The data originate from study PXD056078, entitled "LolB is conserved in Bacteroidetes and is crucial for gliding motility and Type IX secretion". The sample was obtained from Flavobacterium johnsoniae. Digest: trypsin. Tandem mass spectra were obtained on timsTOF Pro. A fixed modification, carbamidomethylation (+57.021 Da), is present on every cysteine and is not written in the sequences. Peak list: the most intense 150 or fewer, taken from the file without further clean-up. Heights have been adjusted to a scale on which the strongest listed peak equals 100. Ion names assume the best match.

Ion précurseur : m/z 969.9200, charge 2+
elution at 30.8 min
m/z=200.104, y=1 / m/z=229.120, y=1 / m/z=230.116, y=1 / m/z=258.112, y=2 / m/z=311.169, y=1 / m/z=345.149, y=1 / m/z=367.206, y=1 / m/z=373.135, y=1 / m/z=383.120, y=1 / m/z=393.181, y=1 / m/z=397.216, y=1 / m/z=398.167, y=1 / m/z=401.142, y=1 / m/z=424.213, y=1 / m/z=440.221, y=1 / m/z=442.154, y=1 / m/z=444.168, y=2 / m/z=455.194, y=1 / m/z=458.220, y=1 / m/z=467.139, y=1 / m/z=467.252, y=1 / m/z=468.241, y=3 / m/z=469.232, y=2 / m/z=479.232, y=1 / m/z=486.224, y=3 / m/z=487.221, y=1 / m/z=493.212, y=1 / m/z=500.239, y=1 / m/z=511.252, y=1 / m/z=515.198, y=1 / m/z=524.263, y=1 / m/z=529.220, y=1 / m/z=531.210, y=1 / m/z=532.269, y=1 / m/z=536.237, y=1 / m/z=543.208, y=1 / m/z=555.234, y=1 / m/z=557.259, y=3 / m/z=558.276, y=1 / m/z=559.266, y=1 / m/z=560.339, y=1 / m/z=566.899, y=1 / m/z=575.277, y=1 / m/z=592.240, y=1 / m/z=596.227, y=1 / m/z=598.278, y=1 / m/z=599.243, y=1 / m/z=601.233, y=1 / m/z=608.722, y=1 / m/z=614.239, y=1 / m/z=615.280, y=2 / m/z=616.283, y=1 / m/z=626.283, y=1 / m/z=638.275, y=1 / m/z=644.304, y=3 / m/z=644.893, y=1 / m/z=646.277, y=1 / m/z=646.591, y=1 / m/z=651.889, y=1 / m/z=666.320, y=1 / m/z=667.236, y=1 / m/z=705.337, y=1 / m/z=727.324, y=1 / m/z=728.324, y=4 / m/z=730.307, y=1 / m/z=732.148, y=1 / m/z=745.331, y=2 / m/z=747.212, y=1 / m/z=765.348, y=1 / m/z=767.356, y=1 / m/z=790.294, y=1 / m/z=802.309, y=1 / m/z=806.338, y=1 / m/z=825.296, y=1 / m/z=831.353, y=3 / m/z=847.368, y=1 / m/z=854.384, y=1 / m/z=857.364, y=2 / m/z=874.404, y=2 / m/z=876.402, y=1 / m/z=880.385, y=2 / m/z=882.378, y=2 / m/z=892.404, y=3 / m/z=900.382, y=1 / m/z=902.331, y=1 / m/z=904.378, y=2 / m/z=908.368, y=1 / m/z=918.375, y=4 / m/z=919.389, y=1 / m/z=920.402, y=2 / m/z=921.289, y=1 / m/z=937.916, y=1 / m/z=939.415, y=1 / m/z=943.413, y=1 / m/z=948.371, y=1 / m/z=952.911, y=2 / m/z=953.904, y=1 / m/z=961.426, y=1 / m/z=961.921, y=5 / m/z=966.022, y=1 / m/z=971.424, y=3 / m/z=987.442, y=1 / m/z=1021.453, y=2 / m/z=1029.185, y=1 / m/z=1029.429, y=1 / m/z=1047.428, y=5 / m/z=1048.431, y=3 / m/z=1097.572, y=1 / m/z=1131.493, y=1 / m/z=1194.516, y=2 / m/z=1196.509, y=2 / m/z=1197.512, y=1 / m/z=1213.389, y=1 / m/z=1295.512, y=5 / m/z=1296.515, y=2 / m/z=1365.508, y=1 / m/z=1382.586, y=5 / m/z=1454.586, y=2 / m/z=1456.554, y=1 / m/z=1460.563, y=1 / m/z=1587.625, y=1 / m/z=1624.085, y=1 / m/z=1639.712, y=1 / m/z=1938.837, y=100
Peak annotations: 229.120 is b2, 373.135 is DAGE internal, 468.241 is y4, 486.224 is b5, 557.259 is b6, 615.280 is y5, 616.283 is y5 isotope, 626.283 is b7-H2O, 727.324 is y13++, 730.307 is y6, 745.331 is b8, 767.356 is y7-CH4SO, 831.353 is y7, 874.404 is b9-H2O, 892.404 is b9, 900.382 is y8-H2O, 904.378 is y17-H2O++, 918.375 is y8, 937.916 is parent-CH4SO++, 1021.453 is b10, 1029.429 is y9-H2O, 1047.428 is y9, 1048.431 is y9 isotope, 1194.516 is y10, 1382.586 is y12, 1639.712 is y15, 1938.837 is parent
Putative peptide: IDAGEASTFESTDM(+15.99)TGYK
Estimated confidence: very high, 99%
Calculated mass: 1937.8201 Da | Error: +2.8 ppm | Backbone bonds with an ion: 11 of 17 | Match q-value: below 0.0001 | Organism: Flavobacterium johnsoniae | Measured neutral mass: 1937.825 Da